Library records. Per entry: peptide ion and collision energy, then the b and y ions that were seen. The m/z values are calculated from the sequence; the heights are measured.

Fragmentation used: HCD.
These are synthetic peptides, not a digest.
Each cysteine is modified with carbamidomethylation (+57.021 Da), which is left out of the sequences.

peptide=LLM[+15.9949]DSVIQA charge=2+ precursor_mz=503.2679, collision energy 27
218.1135 = 58.01 [y2], 227.1754 = 12.00 [b2], 331.1976 = 8.00 [y3], 489.2378 = 16.00 [b4],
576.2698 = 13.00 [b5], 675.3382 = 100.00 [b6], 788.4222 = 28.00 [b7]

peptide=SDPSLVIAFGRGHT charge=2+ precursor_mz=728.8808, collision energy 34
203.0663 = 8.00 [b2], 257.1244 = 4.00 [y2], 300.1190 = 9.00 [b3], 314.1459 = 5.00 [y3],
373.1906 = 1.00 [y7++], 387.1510 = 15.00 [b4], 429.7327 = 3.00 [y8++], 470.2470 = 4.00 [y4],
479.2669 = 2.00 [y9++], 500.2351 = 29.00 [b5], 527.2685 = 25.00 [y5], 535.8089 = 3.00 [y10++],
579.3250 = 2.00 [y11++], 599.3035 = 24.00 [b6], 627.8513 = 16.00 [y12++], 674.3369 = 37.99 [y6],
712.3876 = 4.00 [b7], 745.3740 = 77.98 [y7], 783.4247 = 2.00 [b8], 858.4581 = 100.00 [y8],
957.5265 = 58.98 [y9], 1070.6106 = 12.00 [y10], 1157.6426 = 11.00 [y11], 1254.6953 = 4.00 [y12]

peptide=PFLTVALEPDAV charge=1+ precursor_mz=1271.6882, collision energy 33
245.1284 = 100.00 [b2], 304.1503 = 2.38 [y3], 358.2125 = 92.87 [b3], 401.2031 = 38.09 [y4],
459.2602 = 60.69 [b4], 558.3286 = 27.39 [b5], 629.3657 = 54.79 [b6], 742.4498 = 9.52 [b7],
871.4924 = 5.95 [b8]

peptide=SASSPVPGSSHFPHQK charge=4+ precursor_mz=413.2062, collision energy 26
147.1128 = 3.00 [y1], 159.0764 = 7.00 [b2], 255.1452 = 2.00 [y4++], 275.1714 = 4.00 [y2],
328.6794 = 1.00 [y5++], 333.1405 = 7.00 [b4], 374.5211 = 31.01 [y10+++], 397.2088 = 2.00 [y6++],
412.2303 = 5.00 [y3], 430.1932 = 18.99 [b5], 440.7249 = 2.00 [y7++], 484.2408 = 5.00 [y8++],
497.7331 = 3.00 [b11++], 509.2831 = 18.01 [y4], 512.7516 = 12.00 [y9++], 529.2617 = 2.00 [b6],
561.2780 = 100.00 [y10++], 656.3515 = 5.00 [y5], 793.4104 = 2.00 [y6], 967.4744 = 1.00 [y8],
1024.4958 = 2.00 [y9]

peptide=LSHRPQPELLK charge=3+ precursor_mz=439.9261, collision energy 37
147.1128 = 100.00 [y1], 201.1234 = 15.00 [b2], 260.1969 = 39.99 [y2], 300.1918 = 3.00 [y5++],
338.1823 = 4.00 [b3], 360.2010 = 30.00 [b6++], 373.2809 = 15.00 [y3], 408.7274 = 7.00 [b7++],
473.2487 = 60.01 [b8++], 490.7980 = 11.00 [y8++], 494.2834 = 15.00 [b4], 502.3235 = 3.00 [y4],
529.7907 = 3.00 [b9++], 559.3275 = 14.00 [y9++], 599.3763 = 25.00 [y5], 602.8435 = 27.00 [y10++],
719.3947 = 29.00 [b6], 824.4876 = 10.00 [y7], 945.4901 = 68.02 [b8], 1058.5741 = 17.00 [b9]

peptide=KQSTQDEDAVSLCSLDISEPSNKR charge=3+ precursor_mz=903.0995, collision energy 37
175.1190 = 24.00 [y1], 257.1608 = 6.00 [b2], 301.1745 = 9.00 [y5++], 303.2139 = 5.00 [y2],
344.1928 = 4.00 [b3], 409.2118 = 5.00 [y7++], 417.2568 = 3.00 [y3], 445.2405 = 4.00 [b4],
465.7538 = 4.00 [y8++], 466.7014 = 7.00 [b8++], 502.2200 = 9.00 [b9++], 504.2889 = 5.00 [y4],
523.2673 = 2.00 [y9++], 551.7542 = 3.00 [b10++], 573.2991 = 6.00 [b5], 595.2702 = 7.00 [b11++],
601.3416 = 100.00 [y5], 623.3253 = 1.00 [y11++], 688.3260 = 10.00 [b6], 703.3406 = 2.00 [y12++],
730.3842 = 17.00 [y6], 803.3987 = 2.00 [y14++], 817.4163 = 75.98 [y7], 930.5003 = 48.00 [y8],
932.3956 = 20.00 [b8], 1003.4327 = 34.01 [b9], 1045.5272 = 49.00 [y9], 1102.5011 = 22.00 [b10],
1158.6113 = 15.00 [y10], 1189.5331 = 11.00 [b11], 1245.6433 = 27.00 [y11], 1302.6172 = 7.00 [b12],
1405.6740 = 18.01 [y12], 1518.7581 = 4.00 [y13], 1605.7900 = 8.00 [y14]

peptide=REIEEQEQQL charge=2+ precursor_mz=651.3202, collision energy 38
132.1019 = 17.00 [y1], 260.1605 = 9.00 [y2], 286.1510 = 18.01 [b2], 329.1638 = 6.00 [b5++],
388.2191 = 2.00 [y3], 399.2350 = 40.99 [b3], 457.7143 = 4.00 [b7++], 528.2776 = 66.02 [b4],
657.3203 = 98.00 [b5], 785.3788 = 91.99 [b6], 914.4214 = 100.00 [b7], 1042.4800 = 49.00 [b8],
1170.5386 = 6.00 [b9]

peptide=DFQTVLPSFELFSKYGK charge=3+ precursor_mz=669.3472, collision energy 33
147.1128 = 4.23 [y1], 204.1343 = 11.27 [y2], 263.1026 = 23.94 [b2], 365.2001 = 2.82 [y6++],
367.1976 = 18.31 [y3], 391.1612 = 11.27 [b3], 421.7422 = 2.82 [y7++], 486.2635 = 2.82 [y8++],
492.2089 = 7.04 [b4], 495.2926 = 9.86 [y4], 559.7977 = 5.63 [y9++], 582.3246 = 28.17 [y5],
603.3137 = 8.45 [y10++], 651.8401 = 100.00 [y11++], 708.3821 = 28.17 [y12++], 729.3930 = 36.62 [y6],
757.9163 = 2.82 [y13++], 842.4771 = 22.53 [y7], 971.5197 = 15.49 [y8], 1118.5880 = 12.67 [y9],
1205.6201 = 15.49 [y10], 1302.6729 = 49.29 [y11], 1415.7570 = 5.63 [y12]

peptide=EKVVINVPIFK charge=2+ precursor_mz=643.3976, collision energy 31
147.1128 = 35.23 [y1], 258.1448 = 32.96 [b2], 294.1812 = 35.23 [y2], 342.2080 = 2.27 [b6++],
357.2133 = 71.58 [b3], 359.2183 = 2.27 [y6++], 407.2653 = 2.27 [y3], 456.2816 = 14.77 [b4],
504.3181 = 100.00 [y4], 569.3657 = 4.54 [b5], 578.8763 = 12.50 [y10++], 603.3865 = 12.50 [y5],
683.4086 = 4.54 [b6], 717.4294 = 34.08 [y6], 782.4771 = 5.68 [b7], 830.5134 = 51.12 [y7],
929.5818 = 53.42 [y8], 992.6139 = 3.41 [b9], 1028.6503 = 31.81 [y9]

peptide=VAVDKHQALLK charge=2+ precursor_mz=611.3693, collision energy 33
147.1128 = 60.01 [y1], 171.1128 = 100.00 [b2], 260.1969 = 56.98 [y2], 270.1812 = 12.00 [b3],
355.2214 = 5.00 [y6++], 373.2809 = 12.00 [y3], 385.2082 = 18.01 [b4], 389.7140 = 6.00 [b7++],
419.2689 = 25.00 [y7++], 425.2325 = 26.00 [b8++], 444.3181 = 20.00 [y4], 476.7823 = 35.01 [y8++],
481.7745 = 30.00 [b9++], 513.3031 = 5.00 [b5], 526.3166 = 83.98 [y9++], 538.3166 = 13.00 [b10++],
561.8351 = 93.99 [y10++], 572.3766 = 29.00 [y5], 650.3621 = 3.00 [b6], 709.4355 = 87.01 [y6],
778.4206 = 12.00 [b7], 837.5305 = 33.01 [y7], 849.4577 = 17.00 [b8], 952.5574 = 62.01 [y8],
962.5418 = 34.01 [b9], 1051.6259 = 34.01 [y9], 1075.6259 = 21.00 [b10], 1122.6630 = 10.00 [y10]

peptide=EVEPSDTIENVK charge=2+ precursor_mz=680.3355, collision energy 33
147.1128 = 15.00 [y1], 229.1183 = 42.99 [b2], 246.1812 = 10.00 [y2], 358.1609 = 6.00 [b3],
360.2242 = 29.00 [y3], 453.2324 = 2.00 [y8++], 489.2667 = 41.99 [y4], 501.7588 = 48.00 [y9++],
602.3508 = 26.00 [y5], 703.3985 = 33.01 [y6], 758.3203 = 5.00 [b7], 818.4254 = 31.01 [y7],
905.4575 = 56.01 [y8], 1002.5102 = 100.00 [y9], 1131.5529 = 10.00 [y10]

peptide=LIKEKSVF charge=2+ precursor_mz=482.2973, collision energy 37
166.0863 = 91.02 [y1], 227.1754 = 23.00 [b2], 265.1547 = 12.00 [y2], 350.2236 = 7.00 [b6++],
352.1867 = 2.00 [y3], 355.2704 = 4.00 [b3], 369.2133 = 28.00 [y6++], 399.7578 = 2.00 [b7++],
425.7553 = 13.00 [y7++], 480.2816 = 47.00 [y4], 484.3130 = 18.99 [b4], 609.3243 = 34.01 [y5],
612.4079 = 5.00 [b5], 699.4399 = 8.00 [b6], 737.4192 = 100.00 [y6], 798.5084 = 2.00 [b7],
850.5033 = 12.00 [y7]

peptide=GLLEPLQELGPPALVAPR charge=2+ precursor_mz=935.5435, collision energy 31
171.1128 = 9.00 [b2], 175.1190 = 2.00 [y1], 272.1717 = 18.01 [y2], 284.1969 = 26.00 [b3],
343.2088 = 25.00 [y3], 413.2395 = 10.00 [b4], 442.2773 = 7.00 [y4], 495.8084 = 2.00 [y10++],
510.2922 = 4.00 [b5], 555.3613 = 6.00 [y5], 623.3763 = 5.00 [b6], 624.3589 = 4.00 [y12++],
626.3984 = 1.00 [y6], 723.4512 = 8.00 [y7], 729.4274 = 32.01 [y14++], 751.4349 = 7.00 [b7],
793.9487 = 2.00 [y15++], 820.5040 = 77.00 [y8], 877.5254 = 100.00 [y9], 880.4775 = 7.00 [b8],
990.6095 = 39.99 [y10], 993.5615 = 4.00 [b9], 1050.5830 = 5.00 [b10], 1119.6521 = 32.01 [y11],
1247.7107 = 14.00 [y12], 1360.7947 = 4.00 [y13], 1457.8475 = 25.00 [y14]